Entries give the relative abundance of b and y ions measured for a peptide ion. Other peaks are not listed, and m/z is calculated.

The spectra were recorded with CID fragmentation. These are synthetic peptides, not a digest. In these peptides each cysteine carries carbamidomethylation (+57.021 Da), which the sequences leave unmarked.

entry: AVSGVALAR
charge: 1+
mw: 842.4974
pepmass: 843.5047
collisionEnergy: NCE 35
productMz: [246.1561, 258.1448, 315.1663, 359.2401, 414.2347, 430.2773, 485.2718, 529.3456, 586.3671, 598.3559, 669.3930, 673.3992, 772.4676]
ab: [8, 4, 64, 21, 45, 21, 100, 15, 67, 88, 45, 36, 11]
ann: ["y(2)", "b(3)", "b(4)", "y(3)", "b(5)", "y(4)", "b(6)", "y(5)", "y(6)", "b(7)", "b(8)", "y(7)", "y(8)"]

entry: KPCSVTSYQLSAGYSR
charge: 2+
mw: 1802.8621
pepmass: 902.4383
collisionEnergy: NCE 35
productMz: [262.1510, 386.1856, 425.2143, 473.2177, 482.2358, 526.2475, 553.2729, 572.2861, 640.3049, 673.3338, 690.3348, 753.3890, 760.3658, 789.8645, 815.3825, 838.3909, 881.4476, 923.4291, 1044.5109, 1051.4877, 1131.5430, 1164.5718, 1232.5906, 1251.6038, 1322.6409, 1331.6591, 1379.6624, 1418.6910, 1542.7257, 1578.7217, 1629.7577, 1675.7744]
ab: [1, 3, 3, 4, 15, 2, 14, 18, 42, 10, 1, 29, 10, 5, 2, 81, 37, 11, 37, 10, 45, 18, 100, 8, 8, 23, 2, 65, 4, 38, 4, 21]
ann: ["y(2)", "b(3)", "y(3)", "b(4)", "y(4)", "b(9)++", "y(5)", "b(5)", "y(6)", "b(6)", "b(13)++", "y(7)", "b(7)", "y(14)++", "b(15)++", "y(15)++", "y(8)", "b(8)", "y(9)", "b(9)", "y(10)", "b(10)", "y(11)", "b(11)", "b(12)", "y(12)", "b(13)", "y(13)", "b(14)", "y(14)", "b(15)", "y(15)"]

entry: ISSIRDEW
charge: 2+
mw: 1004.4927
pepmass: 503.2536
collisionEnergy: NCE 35
productMz: [201.1234, 205.0972, 288.1554, 334.1397, 401.2395, 403.1956, 446.7116, 449.1667, 557.3406, 605.2678, 672.3675, 718.3519, 801.4101, 805.3839, 892.4159]
ab: [43, 51, 4, 6, 17, 22, 8, 6, 6, 21, 10, 14, 71, 100, 31]
ann: ["b(2)", "y(1)", "b(3)", "y(2)", "b(4)", "y(6)++", "y(7)++", "y(3)", "b(5)", "y(4)", "b(6)", "y(5)", "b(7)", "y(6)", "y(7)"]

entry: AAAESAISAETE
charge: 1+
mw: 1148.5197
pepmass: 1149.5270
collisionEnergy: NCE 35
productMz: [343.1612, 430.1932, 449.1878, 501.2303, 614.3144, 649.3039, 701.3464, 720.3410, 772.3835, 807.3730, 901.4261, 936.4156, 1002.4738, 1007.4528, 1078.4899]
ab: [1, 3, 2, 11, 40, 12, 17, 2, 38, 5, 100, 2, 62, 8, 2]
ann: ["b(4)", "b(5)", "y(4)", "b(6)", "b(7)", "y(6)", "b(8)", "y(7)", "b(9)", "y(8)", "b(10)", "y(9)", "b(11)", "y(10)", "y(11)"]

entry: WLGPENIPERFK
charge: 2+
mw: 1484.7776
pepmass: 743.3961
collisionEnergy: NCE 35
productMz: [294.1812, 300.1707, 357.1921, 450.2823, 452.2560, 454.2449, 516.7773, 565.3036, 579.3250, 583.2875, 593.8144, 650.3564, 670.3433, 676.3777, 697.3304, 789.4617, 810.4145, 903.5047, 1032.5472, 1036.5098, 1129.6000, 1186.6215, 1192.6110, 1299.7056, 1339.6793]
ab: [2, 3, 3, 8, 1, 2, 1, 11, 4, 3, 100, 16, 5, 77, 3, 8, 12, 12, 2, 3, 8, 26, 4, 1, 3]
ann: ["y(2)", "b(2)", "b(3)", "y(3)", "y(7)++", "b(4)", "y(8)++", "y(9)++", "y(4)", "b(5)", "y(10)++", "y(11)++", "b(11)++", "y(5)", "b(6)", "y(6)", "b(7)", "y(7)", "y(8)", "b(9)", "y(9)", "y(10)", "b(10)", "y(11)", "b(11)"]

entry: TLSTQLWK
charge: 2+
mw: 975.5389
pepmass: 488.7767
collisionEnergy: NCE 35
productMz: [147.1128, 215.1390, 287.6710, 302.1711, 333.1921, 381.7109, 438.2529, 446.2762, 574.3348, 644.3614, 675.3824, 762.4145, 830.4407]
ab: [3, 29, 2, 2, 6, 2, 2, 3, 2, 2, 6, 100, 3]
ann: ["y(1)", "b(2)", "y(4)++", "b(3)", "y(2)", "y(6)++", "y(7)++", "y(3)", "y(4)", "b(6)", "y(5)", "y(6)", "b(7)"]

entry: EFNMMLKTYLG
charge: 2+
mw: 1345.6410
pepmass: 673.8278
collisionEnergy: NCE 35
productMz: [189.1234, 277.1183, 347.7103, 352.1867, 391.1612, 413.2306, 447.7142, 453.2344, 478.7508, 498.2381, 522.2017, 535.7723, 579.7698, 581.3293, 609.3065, 636.3118, 653.2422, 694.4134, 766.3262, 825.4539, 894.4212, 956.4944, 995.4689, 1070.5374, 1158.5322, 1217.6057]
ab: [1, 11, 3, 4, 9, 5, 4, 8, 5, 12, 23, 11, 23, 70, 31, 100, 30, 35, 43, 32, 12, 20, 12, 23, 43, 1]
ann: ["y(2)", "b(2)", "y(6)++", "y(3)", "b(3)", "y(7)++", "b(7)++", "y(4)", "y(8)++", "b(8)++", "b(4)", "y(9)++", "b(9)++", "y(5)", "y(10)++", "b(10)++", "b(5)", "y(6)", "b(6)", "y(7)", "b(7)", "y(8)", "b(8)", "y(9)", "b(9)", "y(10)"]

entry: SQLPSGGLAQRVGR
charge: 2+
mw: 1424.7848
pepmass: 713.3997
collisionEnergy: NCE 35
productMz: [216.0979, 232.1404, 329.1819, 331.2088, 400.2485, 428.7592, 457.2700, 487.3099, 500.7859, 548.2989, 549.3123, 597.8331, 605.8544, 615.3685, 626.3439, 627.3097, 669.8837, 686.4056, 740.3937, 799.4897, 811.4308, 856.5112, 913.5327, 939.4894, 1000.5646, 1095.5906, 1097.6174, 1194.6589, 1210.7015, 1251.6804]
ab: [21, 4, 10, 11, 2, 4, 7, 3, 2, 1, 100, 16, 48, 3, 7, 4, 20, 11, 2, 3, 1, 3, 5, 1, 5, 10, 32, 10, 3, 16]
ann: ["b(2)", "y(2)", "b(3)", "y(3)", "y(7)++", "y(8)++", "y(9)++", "y(4)", "y(10)++", "b(11)++", "y(11)++", "b(12)++", "y(12)++", "y(5)", "b(13)++", "b(7)", "y(13)++", "y(6)", "b(8)", "y(7)", "b(9)", "y(8)", "y(9)", "b(10)", "y(10)", "b(11)", "y(11)", "b(12)", "y(12)", "b(13)"]

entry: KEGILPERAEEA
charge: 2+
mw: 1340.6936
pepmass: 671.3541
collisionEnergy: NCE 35
productMz: [258.1448, 401.1905, 428.2504, 462.2691, 497.7876, 514.2745, 541.3344, 542.7853, 562.3090, 575.2784, 607.3066, 626.8303, 704.3210, 767.4298, 801.3737, 914.4578, 923.5309, 994.5680, 1027.5419, 1084.5634, 1123.6106, 1213.6060]
ab: [8, 2, 8, 1, 2, 2, 26, 5, 17, 7, 1, 28, 2, 4, 100, 50, 2, 2, 4, 32, 2, 28]
ann: ["b(2)", "y(7)++", "b(4)", "b(8)++", "b(9)++", "y(9)++", "b(5)", "y(10)++", "b(10)++", "y(5)", "y(11)++", "b(11)++", "y(6)", "b(7)", "y(7)", "y(8)", "b(8)", "b(9)", "y(9)", "y(10)", "b(10)", "y(11)"]

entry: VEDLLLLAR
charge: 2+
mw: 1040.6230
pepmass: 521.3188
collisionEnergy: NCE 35
productMz: [175.1190, 229.1183, 246.1561, 344.1452, 359.2401, 457.2293, 471.7846, 472.3242, 570.3134, 585.4083, 683.3974, 698.4923, 796.4815, 813.5193, 867.5186, 942.5618]
ab: [6, 29, 30, 19, 52, 25, 7, 79, 43, 60, 35, 16, 31, 100, 9, 6]
ann: ["y(1)", "b(2)", "y(2)", "b(3)", "y(3)", "b(4)", "y(8)++", "y(4)", "b(5)", "y(5)", "b(6)", "y(6)", "b(7)", "y(7)", "b(8)", "y(8)"]

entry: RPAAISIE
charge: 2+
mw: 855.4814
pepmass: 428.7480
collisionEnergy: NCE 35
productMz: [148.0604, 254.1611, 261.1445, 298.6794, 325.1983, 348.1765, 355.2214, 396.2354, 461.2606, 509.3195, 596.3515, 603.3348, 709.4355]
ab: [37, 4, 19, 3, 2, 21, 21, 8, 6, 39, 35, 2, 100]
ann: ["y(1)", "b(2)", "y(2)", "b(6)++", "b(3)", "y(3)", "b(7)++", "b(4)", "y(4)", "b(5)", "b(6)", "y(6)", "b(7)"]

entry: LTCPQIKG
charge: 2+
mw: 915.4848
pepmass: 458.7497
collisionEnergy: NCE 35
productMz: [204.1343, 215.1390, 317.2183, 351.6838, 375.1697, 402.2076, 421.2336, 445.2769, 542.3297, 600.2810, 702.3604, 713.3651, 803.4080]
ab: [12, 34, 4, 50, 14, 13, 9, 2, 60, 3, 100, 23, 11]
ann: ["y(2)", "b(2)", "y(3)", "y(6)++", "b(3)", "y(7)++", "b(7)++", "y(4)", "y(5)", "b(5)", "y(6)", "b(6)", "y(7)"]

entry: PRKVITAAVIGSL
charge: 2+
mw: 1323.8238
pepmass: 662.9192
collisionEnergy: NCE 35
productMz: [219.1339, 254.1611, 276.1554, 348.2318, 382.2561, 383.7503, 389.2395, 419.2689, 468.8031, 481.3245, 488.3079, 525.3452, 553.8558, 559.3450, 594.4086, 597.3719, 614.3928, 630.3821, 695.4563, 731.4298, 766.4934, 837.5305, 844.5139, 936.5989, 943.5823, 1049.6830, 1071.6772, 1106.7045, 1227.7783]
ab: [4, 2, 3, 1, 2, 2, 14, 6, 44, 6, 9, 74, 40, 5, 17, 100, 4, 24, 6, 4, 14, 18, 2, 66, 1, 11, 1, 4, 2]
ann: ["y(2)", "b(2)", "y(3)", "b(6)++", "b(3)", "b(7)++", "y(4)", "b(8)++", "b(9)++", "b(4)", "y(5)", "b(10)++", "b(11)++", "y(6)", "b(5)", "b(12)++", "y(12)++", "y(7)", "b(6)", "y(8)", "b(7)", "b(8)", "y(9)", "b(9)", "y(10)", "b(10)", "y(11)", "b(11)", "y(12)"]